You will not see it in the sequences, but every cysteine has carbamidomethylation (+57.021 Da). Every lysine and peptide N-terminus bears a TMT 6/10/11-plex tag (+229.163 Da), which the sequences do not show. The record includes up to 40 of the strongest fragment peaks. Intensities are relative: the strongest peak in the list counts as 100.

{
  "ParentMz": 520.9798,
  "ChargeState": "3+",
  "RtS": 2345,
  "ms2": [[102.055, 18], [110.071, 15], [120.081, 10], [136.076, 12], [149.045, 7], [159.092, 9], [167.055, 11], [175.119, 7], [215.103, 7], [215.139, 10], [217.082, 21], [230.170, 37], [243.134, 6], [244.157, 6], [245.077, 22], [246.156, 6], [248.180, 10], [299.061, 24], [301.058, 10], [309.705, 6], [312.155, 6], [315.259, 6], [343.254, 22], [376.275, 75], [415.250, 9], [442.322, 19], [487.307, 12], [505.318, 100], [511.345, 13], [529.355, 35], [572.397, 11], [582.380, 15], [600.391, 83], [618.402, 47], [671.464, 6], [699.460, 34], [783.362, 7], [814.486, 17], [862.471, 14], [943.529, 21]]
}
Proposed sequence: LVSAVN(+0.98)EIEK
ID confidence: very high, 99%
Modifications: deamidation on N6
Formula: C64[13C]8H123N13[15N]2O22
Calculated monoisotopic mass: 1559.9176 Da
Intensity explained: 82%
Bonds covered: 9 of 9
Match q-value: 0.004
Ion assignments: 102.055 = imm(E) | 215.103 = internal-VN(+0.98) | 215.139 = internal-EI-CO | 217.082 = internal-N(+0.98)E-CO | 230.170 = tag ion | 243.134 = internal-EI | 244.157 = y(2)-H2O(2+) | 245.077 = internal-N(+0.98)E | 309.705 = y(3)(2+) | 315.259 = a(1) | 343.254 = b(1) | 376.275 = y(1) | 442.322 = b(2) | 487.307 = y(2)-H2O | 505.318 = y(2) | 511.345 = b(3)-H2O | 529.355 = b(3) | 572.397 = a(4) | 582.380 = b(4)-H2O | 600.391 = b(4) | 618.402 = y(3) | 671.464 = a(5) | 699.460 = b(5) | 814.486 = b(6) | 862.471 = y(5) | 943.529 = b(7)

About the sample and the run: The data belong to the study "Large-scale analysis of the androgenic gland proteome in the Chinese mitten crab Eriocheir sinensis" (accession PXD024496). Species of origin: Eriocheir sinensis. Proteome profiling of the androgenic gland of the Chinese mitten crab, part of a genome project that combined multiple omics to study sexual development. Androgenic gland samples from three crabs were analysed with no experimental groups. Sample details: material: androgenic gland. Digest: trypsin. The fragmentation method was HCD, and the measurements were made on Q Exactive HF.